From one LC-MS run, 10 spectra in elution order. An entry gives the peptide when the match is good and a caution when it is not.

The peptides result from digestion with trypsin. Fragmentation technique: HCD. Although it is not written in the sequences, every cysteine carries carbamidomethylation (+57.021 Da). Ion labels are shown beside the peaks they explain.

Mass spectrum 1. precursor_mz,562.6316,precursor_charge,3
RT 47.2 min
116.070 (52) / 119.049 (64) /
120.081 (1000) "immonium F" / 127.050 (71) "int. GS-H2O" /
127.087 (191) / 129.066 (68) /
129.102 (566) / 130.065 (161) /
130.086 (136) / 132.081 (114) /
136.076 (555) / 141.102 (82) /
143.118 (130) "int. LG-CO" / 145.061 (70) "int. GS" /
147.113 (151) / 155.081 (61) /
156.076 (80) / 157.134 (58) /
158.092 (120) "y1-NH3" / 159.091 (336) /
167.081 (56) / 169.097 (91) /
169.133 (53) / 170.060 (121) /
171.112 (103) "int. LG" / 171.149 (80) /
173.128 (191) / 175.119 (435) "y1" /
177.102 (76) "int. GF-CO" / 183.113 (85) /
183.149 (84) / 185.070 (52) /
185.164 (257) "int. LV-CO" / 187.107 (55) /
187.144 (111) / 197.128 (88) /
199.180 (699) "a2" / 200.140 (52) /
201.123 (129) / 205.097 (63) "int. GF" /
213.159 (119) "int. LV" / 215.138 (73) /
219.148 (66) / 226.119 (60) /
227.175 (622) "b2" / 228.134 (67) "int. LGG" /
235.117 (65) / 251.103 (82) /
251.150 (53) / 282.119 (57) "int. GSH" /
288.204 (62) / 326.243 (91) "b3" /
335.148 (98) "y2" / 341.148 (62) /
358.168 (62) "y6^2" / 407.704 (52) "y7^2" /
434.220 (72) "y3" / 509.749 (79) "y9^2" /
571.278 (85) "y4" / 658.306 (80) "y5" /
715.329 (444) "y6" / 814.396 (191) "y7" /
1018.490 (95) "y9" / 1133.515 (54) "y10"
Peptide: LLVLGGN(+0.98)GFVGSHVCR (very likely)

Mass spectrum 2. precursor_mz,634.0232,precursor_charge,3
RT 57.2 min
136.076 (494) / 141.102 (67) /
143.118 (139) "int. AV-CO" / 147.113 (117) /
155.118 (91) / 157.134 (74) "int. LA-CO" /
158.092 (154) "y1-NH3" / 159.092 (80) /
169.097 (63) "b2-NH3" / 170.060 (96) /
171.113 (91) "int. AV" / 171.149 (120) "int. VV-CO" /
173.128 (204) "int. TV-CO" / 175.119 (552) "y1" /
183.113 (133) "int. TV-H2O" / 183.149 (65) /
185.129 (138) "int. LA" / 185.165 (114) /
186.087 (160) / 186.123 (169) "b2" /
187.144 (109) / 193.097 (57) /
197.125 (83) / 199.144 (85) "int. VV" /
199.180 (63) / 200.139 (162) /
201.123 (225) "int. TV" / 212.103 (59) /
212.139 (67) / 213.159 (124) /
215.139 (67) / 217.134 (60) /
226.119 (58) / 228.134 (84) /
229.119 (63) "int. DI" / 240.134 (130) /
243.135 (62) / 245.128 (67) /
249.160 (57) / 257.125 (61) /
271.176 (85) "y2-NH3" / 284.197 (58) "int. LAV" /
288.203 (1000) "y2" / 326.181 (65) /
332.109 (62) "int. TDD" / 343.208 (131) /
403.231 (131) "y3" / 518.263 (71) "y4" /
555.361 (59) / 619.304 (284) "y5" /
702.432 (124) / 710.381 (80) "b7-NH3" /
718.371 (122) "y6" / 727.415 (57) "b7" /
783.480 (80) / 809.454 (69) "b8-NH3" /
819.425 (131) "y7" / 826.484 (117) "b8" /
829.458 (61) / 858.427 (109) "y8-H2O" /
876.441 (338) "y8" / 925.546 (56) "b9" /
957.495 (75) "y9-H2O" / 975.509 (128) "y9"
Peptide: GKEGK(+43.01)LAVVVGTVTDDIR (likely) / GK(+43.01)EGKLAVVVGTVTDDIR (long shot) / (+43.01)-GKEGKLAVVVGTVTDDIR (long shot)
The doubt is over which residue is modified.

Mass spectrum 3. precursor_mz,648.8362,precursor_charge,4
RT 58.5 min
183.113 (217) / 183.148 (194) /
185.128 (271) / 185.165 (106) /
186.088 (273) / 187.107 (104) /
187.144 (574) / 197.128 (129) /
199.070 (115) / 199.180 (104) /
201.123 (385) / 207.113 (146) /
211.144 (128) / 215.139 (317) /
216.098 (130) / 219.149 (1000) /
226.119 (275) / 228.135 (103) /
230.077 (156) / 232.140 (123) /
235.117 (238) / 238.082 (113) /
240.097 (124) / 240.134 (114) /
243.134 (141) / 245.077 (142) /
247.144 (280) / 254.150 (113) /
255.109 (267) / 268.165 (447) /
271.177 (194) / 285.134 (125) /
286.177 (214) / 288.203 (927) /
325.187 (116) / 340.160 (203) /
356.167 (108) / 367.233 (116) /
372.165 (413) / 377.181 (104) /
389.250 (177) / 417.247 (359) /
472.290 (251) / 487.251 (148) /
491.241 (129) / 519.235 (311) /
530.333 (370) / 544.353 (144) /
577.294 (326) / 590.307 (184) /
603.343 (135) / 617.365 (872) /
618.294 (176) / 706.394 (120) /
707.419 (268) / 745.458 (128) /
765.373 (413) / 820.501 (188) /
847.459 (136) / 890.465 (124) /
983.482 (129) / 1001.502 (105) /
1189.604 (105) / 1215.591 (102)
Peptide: no peptide assigned

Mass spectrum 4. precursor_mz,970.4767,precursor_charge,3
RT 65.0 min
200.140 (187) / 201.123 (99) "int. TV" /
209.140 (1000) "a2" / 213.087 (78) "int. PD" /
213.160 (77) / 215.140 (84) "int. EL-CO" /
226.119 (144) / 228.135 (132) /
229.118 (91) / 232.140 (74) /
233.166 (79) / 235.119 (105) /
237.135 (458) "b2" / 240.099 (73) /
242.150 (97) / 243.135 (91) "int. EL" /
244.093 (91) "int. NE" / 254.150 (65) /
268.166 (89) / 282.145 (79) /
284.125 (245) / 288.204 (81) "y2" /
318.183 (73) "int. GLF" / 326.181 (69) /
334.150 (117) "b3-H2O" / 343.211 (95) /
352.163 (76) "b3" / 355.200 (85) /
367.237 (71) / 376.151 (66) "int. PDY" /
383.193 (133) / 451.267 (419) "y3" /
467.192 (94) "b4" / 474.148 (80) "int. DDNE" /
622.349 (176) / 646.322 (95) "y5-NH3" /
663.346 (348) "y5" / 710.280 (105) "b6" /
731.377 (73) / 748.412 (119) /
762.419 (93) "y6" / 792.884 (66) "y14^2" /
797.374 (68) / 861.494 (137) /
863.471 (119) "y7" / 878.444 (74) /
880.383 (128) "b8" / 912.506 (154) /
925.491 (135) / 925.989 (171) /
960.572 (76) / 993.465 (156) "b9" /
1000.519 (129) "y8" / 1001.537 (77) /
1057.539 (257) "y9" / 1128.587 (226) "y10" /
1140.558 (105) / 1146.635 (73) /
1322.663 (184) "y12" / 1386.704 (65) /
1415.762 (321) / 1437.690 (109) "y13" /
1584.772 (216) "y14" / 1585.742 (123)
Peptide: HVDDNELGLFAIFDGHAGHTVPDYLR isolated at M+1 (near certain)
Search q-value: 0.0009

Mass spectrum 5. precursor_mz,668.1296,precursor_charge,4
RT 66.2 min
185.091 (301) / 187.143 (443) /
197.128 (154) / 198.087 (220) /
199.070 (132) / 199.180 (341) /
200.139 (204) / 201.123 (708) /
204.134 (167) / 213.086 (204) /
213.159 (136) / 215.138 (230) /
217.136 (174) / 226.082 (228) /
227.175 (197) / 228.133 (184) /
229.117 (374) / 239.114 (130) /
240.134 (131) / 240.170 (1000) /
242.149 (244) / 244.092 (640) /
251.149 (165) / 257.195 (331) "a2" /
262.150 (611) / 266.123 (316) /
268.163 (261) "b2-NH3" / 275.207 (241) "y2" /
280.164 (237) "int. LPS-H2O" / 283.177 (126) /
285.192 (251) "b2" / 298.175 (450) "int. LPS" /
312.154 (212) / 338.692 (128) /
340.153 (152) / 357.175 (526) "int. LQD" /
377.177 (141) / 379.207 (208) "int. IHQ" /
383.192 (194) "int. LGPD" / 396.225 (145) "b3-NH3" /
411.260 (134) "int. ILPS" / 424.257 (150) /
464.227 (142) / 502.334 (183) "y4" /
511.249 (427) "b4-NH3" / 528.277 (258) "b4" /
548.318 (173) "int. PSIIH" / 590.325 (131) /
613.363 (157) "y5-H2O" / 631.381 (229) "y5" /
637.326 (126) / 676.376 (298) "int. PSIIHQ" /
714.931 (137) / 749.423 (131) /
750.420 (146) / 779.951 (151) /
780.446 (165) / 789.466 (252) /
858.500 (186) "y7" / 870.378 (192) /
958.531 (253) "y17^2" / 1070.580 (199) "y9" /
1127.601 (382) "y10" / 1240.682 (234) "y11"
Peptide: K(+43.01)LQDILPSIIHQLGPDNLENLKK (toss-up)

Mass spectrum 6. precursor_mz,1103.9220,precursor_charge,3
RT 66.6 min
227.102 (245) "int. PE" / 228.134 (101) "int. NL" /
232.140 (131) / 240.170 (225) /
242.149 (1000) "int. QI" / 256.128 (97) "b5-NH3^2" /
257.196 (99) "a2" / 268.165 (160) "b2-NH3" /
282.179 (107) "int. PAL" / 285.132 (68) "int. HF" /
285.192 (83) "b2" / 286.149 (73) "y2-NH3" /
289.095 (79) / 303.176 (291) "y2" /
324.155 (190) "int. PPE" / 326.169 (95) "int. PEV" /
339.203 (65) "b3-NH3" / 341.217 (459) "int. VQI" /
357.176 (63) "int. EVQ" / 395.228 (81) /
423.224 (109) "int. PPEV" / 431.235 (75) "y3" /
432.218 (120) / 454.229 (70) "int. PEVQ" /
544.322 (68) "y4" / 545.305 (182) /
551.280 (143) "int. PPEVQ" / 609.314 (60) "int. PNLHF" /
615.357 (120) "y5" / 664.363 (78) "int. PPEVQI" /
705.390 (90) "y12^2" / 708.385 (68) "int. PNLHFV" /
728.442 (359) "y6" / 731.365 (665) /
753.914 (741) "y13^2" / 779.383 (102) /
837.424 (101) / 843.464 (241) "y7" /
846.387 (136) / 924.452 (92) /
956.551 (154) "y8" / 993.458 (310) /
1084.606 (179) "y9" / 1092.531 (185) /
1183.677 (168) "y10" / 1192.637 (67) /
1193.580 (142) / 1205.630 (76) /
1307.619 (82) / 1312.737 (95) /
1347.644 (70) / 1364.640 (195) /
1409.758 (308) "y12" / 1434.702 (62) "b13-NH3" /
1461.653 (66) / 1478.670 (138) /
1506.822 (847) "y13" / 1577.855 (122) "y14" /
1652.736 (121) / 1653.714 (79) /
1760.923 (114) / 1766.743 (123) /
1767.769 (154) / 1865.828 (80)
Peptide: K(+43.01)LAGDPNLHFVESPALAPPEVQIDIALQQR (long shot) / (+43.01)-KLAGDPNLHFVESPALAPPEVQIDIALQQR (long shot) / (+43.01)-KLAGDPNLHFVESPALAPPEVQIDLALQQR (long shot)

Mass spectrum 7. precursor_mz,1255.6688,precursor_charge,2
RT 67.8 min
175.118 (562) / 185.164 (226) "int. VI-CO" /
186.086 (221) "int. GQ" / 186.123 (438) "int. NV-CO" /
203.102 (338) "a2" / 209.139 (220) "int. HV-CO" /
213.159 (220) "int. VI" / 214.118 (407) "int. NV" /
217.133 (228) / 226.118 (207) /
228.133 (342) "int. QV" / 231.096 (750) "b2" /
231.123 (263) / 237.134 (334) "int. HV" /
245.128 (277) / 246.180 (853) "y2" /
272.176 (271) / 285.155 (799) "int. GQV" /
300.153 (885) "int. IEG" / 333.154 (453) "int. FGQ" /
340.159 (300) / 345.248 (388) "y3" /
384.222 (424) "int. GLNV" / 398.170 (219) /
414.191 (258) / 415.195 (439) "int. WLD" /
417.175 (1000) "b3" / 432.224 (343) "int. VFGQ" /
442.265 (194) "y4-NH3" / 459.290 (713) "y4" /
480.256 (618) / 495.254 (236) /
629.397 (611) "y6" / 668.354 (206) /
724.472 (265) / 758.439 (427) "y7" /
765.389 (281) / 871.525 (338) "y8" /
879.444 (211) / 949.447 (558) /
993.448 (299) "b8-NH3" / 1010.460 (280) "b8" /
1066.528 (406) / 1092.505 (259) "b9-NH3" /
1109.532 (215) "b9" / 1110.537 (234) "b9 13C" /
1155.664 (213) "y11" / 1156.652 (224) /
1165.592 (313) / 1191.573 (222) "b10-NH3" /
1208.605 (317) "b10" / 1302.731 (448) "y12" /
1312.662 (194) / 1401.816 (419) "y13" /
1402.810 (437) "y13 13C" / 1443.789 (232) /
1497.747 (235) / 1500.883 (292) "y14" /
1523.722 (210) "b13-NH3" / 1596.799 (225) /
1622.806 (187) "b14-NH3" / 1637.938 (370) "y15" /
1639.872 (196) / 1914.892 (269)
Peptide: TEWLDGK(+43.01)HVVFGQVIEGLNVVK (very likely)
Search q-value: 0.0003

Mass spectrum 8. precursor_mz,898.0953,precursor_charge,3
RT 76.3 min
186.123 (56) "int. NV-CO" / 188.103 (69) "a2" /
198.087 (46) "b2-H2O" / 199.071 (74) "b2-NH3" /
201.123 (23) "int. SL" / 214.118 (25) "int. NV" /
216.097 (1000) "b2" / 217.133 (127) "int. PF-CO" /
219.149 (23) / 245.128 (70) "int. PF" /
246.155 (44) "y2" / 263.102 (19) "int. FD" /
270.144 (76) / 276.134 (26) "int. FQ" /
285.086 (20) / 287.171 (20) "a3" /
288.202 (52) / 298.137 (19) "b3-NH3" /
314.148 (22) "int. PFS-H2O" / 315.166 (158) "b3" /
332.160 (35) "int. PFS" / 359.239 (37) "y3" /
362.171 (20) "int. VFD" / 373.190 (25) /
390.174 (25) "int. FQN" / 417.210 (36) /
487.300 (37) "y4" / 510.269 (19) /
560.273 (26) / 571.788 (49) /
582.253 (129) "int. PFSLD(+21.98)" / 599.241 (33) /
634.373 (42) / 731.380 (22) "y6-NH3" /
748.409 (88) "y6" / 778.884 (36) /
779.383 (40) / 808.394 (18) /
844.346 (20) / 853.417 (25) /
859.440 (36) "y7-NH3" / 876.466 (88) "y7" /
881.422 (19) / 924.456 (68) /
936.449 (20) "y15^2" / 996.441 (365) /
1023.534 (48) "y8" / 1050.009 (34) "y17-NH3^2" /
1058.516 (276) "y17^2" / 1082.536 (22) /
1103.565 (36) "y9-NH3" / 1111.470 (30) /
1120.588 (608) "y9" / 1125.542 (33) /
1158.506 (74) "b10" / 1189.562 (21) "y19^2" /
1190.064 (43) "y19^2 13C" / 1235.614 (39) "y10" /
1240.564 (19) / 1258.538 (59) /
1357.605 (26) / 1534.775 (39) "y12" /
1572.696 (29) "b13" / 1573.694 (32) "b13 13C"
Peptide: TNVFDPFSLDLWDPFQNFQLAR and a sodium ion in place of a proton (+21.982 Da), position not fixed by the fragments (very likely)

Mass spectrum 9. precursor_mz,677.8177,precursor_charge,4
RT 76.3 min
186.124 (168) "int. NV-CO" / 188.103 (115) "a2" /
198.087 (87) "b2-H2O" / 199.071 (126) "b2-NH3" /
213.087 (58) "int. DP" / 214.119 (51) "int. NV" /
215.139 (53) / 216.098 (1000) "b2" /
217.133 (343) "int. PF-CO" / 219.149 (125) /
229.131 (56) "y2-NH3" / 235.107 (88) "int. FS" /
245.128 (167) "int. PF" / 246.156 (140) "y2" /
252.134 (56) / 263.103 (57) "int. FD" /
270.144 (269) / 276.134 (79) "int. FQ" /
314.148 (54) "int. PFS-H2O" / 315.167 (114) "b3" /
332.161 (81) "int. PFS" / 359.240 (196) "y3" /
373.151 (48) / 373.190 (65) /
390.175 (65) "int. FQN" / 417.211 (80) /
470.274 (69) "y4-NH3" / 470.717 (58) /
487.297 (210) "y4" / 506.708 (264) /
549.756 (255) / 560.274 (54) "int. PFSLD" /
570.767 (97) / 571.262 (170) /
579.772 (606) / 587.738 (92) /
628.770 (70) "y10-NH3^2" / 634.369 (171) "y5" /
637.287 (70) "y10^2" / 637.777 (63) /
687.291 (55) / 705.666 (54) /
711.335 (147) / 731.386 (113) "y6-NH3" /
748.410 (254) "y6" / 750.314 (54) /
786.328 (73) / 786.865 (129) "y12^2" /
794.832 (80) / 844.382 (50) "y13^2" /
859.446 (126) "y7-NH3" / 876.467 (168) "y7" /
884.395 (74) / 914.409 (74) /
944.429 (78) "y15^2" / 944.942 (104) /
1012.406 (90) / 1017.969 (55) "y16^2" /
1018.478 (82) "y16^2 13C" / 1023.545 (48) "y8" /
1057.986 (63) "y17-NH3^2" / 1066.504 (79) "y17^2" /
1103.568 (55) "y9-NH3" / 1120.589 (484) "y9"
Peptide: TNVFDPFSLDLWDPFQNFQLAR, carrying a calcium ion in place of two protons (+37.947 Da) at an undetermined site (very likely)

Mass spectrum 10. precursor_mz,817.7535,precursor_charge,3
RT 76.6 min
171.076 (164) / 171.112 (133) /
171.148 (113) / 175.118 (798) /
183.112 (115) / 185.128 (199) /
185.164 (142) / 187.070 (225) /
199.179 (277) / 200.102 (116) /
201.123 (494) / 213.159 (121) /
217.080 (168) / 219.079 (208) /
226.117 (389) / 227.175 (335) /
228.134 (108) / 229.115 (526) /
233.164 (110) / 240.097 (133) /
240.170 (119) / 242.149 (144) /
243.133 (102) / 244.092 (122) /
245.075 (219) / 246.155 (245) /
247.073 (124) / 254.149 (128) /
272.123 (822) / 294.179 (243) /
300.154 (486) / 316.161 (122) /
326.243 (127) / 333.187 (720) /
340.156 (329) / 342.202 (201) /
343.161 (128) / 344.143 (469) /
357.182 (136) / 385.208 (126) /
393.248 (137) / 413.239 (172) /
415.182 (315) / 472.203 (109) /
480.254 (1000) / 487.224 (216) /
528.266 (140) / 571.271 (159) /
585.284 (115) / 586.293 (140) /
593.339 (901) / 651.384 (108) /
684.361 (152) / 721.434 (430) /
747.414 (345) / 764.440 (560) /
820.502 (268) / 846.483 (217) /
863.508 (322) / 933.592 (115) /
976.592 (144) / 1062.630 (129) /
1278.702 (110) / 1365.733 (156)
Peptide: unidentified